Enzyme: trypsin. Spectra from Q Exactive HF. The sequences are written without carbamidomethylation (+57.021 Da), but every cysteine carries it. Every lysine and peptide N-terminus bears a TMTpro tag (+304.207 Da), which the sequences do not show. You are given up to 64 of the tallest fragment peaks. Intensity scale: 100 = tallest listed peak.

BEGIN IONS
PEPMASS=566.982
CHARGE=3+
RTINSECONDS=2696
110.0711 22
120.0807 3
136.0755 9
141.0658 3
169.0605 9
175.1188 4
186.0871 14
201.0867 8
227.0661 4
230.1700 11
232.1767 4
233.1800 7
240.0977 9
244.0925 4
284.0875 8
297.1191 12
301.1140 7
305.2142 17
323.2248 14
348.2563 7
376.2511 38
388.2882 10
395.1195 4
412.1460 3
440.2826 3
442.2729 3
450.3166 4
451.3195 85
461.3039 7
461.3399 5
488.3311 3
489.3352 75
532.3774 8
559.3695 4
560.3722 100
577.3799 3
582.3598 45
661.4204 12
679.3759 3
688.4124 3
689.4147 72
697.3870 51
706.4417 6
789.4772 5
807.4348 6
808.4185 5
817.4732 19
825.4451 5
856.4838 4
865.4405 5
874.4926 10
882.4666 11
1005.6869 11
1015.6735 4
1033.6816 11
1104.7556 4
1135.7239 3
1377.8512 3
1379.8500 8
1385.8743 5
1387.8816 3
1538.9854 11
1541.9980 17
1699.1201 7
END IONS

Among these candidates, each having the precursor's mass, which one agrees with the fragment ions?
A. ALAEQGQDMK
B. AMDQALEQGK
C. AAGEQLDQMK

The answer is A, ALAEQGQDMK. Matched b and y ions stand at 11 for A, 2 for B and 5 for C.

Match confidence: high
Ion assignments:
b3: 560.3722
y1: 451.3195
b2: 489.3352
b4: 689.4147
y3: 697.3870
y2: 582.3598
b1: 376.2511
b5: 817.4732
tag ion: 305.2142
internal-QG: 186.0871
a4: 661.4204
y5: 882.4666
b6: 874.4926
a3: 532.3774
internal-AE: 201.0867
internal-GQD: 301.1140
a1: 348.2563
y4-18: 807.4348
a2: 461.3399
y5-17: 865.4405
y4: 825.4451
y4-17: 808.4185
a5: 789.4772
internal-QD: 244.0925
b6-18: 856.4838
y3-18: 679.3759